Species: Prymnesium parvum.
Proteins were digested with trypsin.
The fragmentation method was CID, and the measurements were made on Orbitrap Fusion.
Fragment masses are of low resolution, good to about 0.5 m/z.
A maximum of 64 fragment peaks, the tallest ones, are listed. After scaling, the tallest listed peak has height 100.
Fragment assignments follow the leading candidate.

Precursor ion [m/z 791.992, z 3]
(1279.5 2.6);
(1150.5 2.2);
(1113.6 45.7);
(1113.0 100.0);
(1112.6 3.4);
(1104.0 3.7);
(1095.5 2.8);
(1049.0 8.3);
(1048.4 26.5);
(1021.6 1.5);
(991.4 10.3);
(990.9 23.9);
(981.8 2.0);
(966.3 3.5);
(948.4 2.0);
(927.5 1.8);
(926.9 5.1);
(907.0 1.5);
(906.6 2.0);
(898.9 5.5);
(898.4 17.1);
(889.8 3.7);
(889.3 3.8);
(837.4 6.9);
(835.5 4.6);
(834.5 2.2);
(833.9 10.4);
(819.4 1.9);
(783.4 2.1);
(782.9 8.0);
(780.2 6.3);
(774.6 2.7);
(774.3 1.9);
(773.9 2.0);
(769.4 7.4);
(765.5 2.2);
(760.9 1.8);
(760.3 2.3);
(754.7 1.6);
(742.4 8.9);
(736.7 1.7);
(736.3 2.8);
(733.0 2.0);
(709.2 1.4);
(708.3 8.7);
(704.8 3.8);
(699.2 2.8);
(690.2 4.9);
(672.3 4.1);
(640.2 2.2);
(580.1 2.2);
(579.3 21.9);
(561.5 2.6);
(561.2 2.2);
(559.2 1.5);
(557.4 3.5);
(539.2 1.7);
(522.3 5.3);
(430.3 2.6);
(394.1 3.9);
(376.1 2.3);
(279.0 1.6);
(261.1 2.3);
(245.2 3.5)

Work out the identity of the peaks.
394.1 y3
522.3 y4
579.3 y5
708.3 y6
837.4 y7
966.3 y8
1095.5 y9
557.4 b5
672.3 b6
835.5 b7
1150.5 b10
1279.5 b11
640.2 b11^2
704.8 b12^2
769.4 b13^2
833.9 b14^2
898.4 b15^2
926.9 b16^2
990.9 b17^2
1048.4 b18^2
1113.0 b19^2
742.4 b19^3
261.1 y2-H2O
376.1 y3-H2O
561.2 y5-H2O
690.2 y6-H2O
760.3 b13-H2O^2
1104.0 b19-H2O^2
580.1 y5 13C
709.2 y6 13C

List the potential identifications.
- KVDTIDYADEEEEEEGKDEM	99%

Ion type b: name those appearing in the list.
b5, b6, b7, b10, b11, b12, b13, b14, b15, b16, b17, b18 and b19.

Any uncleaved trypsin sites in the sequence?
2 (after K1 and K17).

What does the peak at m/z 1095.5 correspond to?
It is y9 at m/z 1095.5: the last 9 residues (EEEEGKDEM), charge 1+.